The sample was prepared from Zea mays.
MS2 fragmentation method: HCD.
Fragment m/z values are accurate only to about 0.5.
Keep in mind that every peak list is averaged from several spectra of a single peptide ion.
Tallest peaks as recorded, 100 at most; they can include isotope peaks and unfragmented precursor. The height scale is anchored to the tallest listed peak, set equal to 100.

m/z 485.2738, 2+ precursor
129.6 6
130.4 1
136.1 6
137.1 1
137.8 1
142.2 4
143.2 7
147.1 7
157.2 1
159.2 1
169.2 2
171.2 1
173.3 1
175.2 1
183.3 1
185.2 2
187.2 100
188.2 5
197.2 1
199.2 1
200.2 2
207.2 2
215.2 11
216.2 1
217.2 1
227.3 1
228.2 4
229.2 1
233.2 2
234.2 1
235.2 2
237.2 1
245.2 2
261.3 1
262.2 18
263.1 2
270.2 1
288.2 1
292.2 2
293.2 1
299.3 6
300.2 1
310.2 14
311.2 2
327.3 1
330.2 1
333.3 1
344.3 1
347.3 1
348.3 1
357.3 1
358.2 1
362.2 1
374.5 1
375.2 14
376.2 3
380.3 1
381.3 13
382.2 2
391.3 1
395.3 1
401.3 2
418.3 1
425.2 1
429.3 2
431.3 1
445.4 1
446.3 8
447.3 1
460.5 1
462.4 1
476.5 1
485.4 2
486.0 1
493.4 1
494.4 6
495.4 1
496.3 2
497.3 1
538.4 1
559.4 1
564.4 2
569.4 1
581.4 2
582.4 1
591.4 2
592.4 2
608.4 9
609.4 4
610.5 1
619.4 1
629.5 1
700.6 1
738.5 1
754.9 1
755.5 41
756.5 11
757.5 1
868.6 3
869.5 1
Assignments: imm. Y at 136.1, y1 at 147.1, a2 at 187.2, b2 at 215.2, y2 at 310.2, y3 at 381.3, y3 iso1 at 382.2, y4 at 494.4, y4 iso1 at 495.4, y5 at 608.4, y5 iso1 at 609.4, y6 at 755.5, y6 iso1 at 756.5, y7 at 868.6, y7 iso1 at 869.5
Candidate: TLFNIAYK (prob. 99%)
PTMs: none
Monoisotopic mass: 968.5331 Da
Intensity explained: 60%
Cleavages seen: 7 of 7
Stretches of unproven order: none